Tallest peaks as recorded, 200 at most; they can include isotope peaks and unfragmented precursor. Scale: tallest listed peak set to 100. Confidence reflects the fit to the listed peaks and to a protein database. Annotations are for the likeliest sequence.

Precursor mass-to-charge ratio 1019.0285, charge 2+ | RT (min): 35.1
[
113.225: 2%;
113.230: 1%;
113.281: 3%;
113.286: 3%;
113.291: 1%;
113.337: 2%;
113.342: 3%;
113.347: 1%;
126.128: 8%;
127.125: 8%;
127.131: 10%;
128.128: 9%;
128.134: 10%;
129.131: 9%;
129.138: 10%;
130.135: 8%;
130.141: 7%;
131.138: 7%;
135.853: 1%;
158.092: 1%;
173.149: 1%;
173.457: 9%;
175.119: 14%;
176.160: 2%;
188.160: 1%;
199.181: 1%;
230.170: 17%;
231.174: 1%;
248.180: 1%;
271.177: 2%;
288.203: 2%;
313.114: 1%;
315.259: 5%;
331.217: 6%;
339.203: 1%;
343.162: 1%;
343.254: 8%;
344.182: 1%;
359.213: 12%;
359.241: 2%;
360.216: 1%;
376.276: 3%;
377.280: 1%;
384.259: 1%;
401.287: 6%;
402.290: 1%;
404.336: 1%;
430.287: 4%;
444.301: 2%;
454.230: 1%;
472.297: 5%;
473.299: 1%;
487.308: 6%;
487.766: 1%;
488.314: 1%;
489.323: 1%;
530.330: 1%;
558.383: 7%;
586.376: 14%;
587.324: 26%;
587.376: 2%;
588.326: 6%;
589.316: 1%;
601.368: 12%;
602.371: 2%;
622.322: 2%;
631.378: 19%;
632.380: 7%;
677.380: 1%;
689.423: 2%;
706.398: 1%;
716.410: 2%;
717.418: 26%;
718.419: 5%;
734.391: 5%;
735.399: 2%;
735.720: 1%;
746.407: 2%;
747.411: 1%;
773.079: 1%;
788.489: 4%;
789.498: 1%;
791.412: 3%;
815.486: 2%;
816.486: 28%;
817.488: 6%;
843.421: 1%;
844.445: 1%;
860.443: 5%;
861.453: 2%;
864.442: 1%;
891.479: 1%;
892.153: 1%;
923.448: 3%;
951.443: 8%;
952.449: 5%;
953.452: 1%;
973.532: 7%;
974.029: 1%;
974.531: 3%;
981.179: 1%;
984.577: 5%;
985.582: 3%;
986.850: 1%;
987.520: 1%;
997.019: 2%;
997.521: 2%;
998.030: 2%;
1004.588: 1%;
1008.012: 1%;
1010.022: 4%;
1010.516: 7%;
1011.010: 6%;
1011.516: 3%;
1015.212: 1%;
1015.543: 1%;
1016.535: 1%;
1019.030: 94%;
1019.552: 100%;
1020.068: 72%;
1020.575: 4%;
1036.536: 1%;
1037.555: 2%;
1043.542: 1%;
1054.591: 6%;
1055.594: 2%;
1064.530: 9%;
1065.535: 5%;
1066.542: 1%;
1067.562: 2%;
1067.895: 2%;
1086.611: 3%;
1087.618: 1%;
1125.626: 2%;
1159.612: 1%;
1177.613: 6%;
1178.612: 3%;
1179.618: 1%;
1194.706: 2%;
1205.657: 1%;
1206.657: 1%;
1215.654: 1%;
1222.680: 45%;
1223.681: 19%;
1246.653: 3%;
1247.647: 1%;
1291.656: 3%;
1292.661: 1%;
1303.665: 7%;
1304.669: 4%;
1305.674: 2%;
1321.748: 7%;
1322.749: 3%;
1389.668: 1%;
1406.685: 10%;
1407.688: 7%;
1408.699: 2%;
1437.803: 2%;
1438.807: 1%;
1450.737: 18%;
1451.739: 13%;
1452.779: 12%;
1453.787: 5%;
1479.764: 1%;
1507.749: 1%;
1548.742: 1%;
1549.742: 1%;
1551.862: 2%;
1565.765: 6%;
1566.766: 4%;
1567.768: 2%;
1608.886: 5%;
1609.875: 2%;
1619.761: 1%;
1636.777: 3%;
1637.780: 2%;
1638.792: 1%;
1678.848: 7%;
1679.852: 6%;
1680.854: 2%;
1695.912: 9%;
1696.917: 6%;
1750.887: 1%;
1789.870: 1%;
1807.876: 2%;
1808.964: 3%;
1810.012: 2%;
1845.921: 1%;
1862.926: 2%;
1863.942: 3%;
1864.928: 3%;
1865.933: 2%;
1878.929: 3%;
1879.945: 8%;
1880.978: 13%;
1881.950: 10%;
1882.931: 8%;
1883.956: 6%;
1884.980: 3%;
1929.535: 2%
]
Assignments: 175.119 [y1 +R] | 288.203 [y2 +I] | 401.287 [y3 +L] | 530.330 [y4 +E] | 631.378 [y5 +T] | 746.407 [y6 +D] | 860.443 [y7 +N] | 973.532 [y8 +L] | 1086.611 [y9 +I] | 1246.653 [y10 +C(cam)] | 1303.665 [y11 +G] | 1450.737 [y12 +F] | 1565.765 [y13 +D] | 1678.848 [y14 +L] | 359.213 [b1 +(tmt)-E] | 472.297 [b2 +L] | 587.324 [b3 +D] | 734.391 [b4 +F] | 791.412 [b5 +G] | 951.443 [b6 +C(cam)] | 1064.530 [b7 +I] | 1177.613 [b8 +L] | 1291.656 [b9 +N] | 1406.685 [b10 +D] | 1636.777 [b12 +TE] | 1862.926 [b14 +LI] | 158.092 [y1-NH3] | 271.177 [y2-NH3] | 384.259 [y3-NH3] | 843.421 [y7-NH3] | 1548.742 [y13-NH3] | 1159.612 [b8-H2O] | 1389.668 [b10-NH3] | 1845.921 [b14-NH3] | 331.217 [a1] | 444.301 [a2] | 706.398 [a4] | 923.448 [a6] | 1036.536 [a7] | 1010.022 [p-H2O++] | 1010.516 [p-NH3++] | 1019.030 [p++] | 343.162 [internal LND] | 344.182 [internal TEL] | 230.170 [cleaved tag] | 126.128 [tag reporter] | 127.125 [tag reporter] | 127.131 [tag reporter] | 128.128 [tag reporter] | 128.134 [tag reporter] | 129.131 [tag reporter] | 129.138 [tag reporter] | 130.135 [tag reporter] | 130.141 [tag reporter] | 131.138 [tag reporter] | 231.174 [cleaved tag M+1] | 360.216 [b1 M+1] | 402.290 [y3 M+1] | 473.299 [b2 M+1] | 588.326 [b3 M+1] | 632.380 [y5 M+1] | 735.399 [b4 M+1] | 747.411 [y6 M+1] | 861.453 [y7 M+1] | 952.449 [b6 M+1] | 953.452 [b6 M+2] | 974.531 [y8 M+1] | 1011.010 [p-NH3++ M+1] | 1011.516 [p-NH3++ M+2] | 1065.535 [b7 M+1] | 1066.542 [b7 M+2] | 1087.618 [y9 M+1] | 1178.612 [b8 M+1] | 1179.618 [b8 M+2] | 1247.647 [y10 M+1] | 1292.661 [b9 M+1] | 1304.669 [y11 M+1] | 1305.674 [y11 M+2] | 1407.688 [b10 M+1] | 1408.699 [b10 M+2] | 1451.739 [y12 M+1] | 1549.742 [y13-NH3 M+1] | 1566.766 [y13 M+1] | 1567.768 [y13 M+2] | 1637.780 [b12 M+1] | 1638.792 [b12 M+2] | 1679.852 [y14 M+1] | 1680.854 [y14 M+2] | 1863.942 [b14 M+1]
Top hit: (tmt)-ELDFGC(cam)ILNDTELIR (0.99)
Mods: a TMT 6/10/11-plex tag on the N-terminus and carbamidomethylation on C6; Mass error: -1.3 ppm; Explained intensity: 47%; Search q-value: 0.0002; Neutral mass: 2036.042 Da
Likely co-fragmented peptide: (tmt)-LSGVMVPAPIQDLEALR [z=2] - 359.241 [y3] | 430.287 [b2] | 487.308 [b3] | 586.376 [b4] | 601.368 [y5] | 717.418 [b5] | 816.486 [b6] | 984.577 [b8] | 1054.591 [y9] | 1125.626 [y10] | 1194.706 [b10] | 1222.680 [y11] | 1321.748 [y12] | 1437.803 [b12] | 1452.779 [y13] | 1551.862 [y14] | 1608.886 [y15] | 1695.912 [y16]

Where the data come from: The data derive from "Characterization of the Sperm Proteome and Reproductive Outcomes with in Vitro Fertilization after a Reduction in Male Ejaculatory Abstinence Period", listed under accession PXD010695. Taxonomy: Homo sapiens. Recorded for this sample: material: sperm from semen; clinical group: normal. The protease here was trypsin. Peptides were fragmented with HCD and the spectra were recorded on Orbitrap Fusion.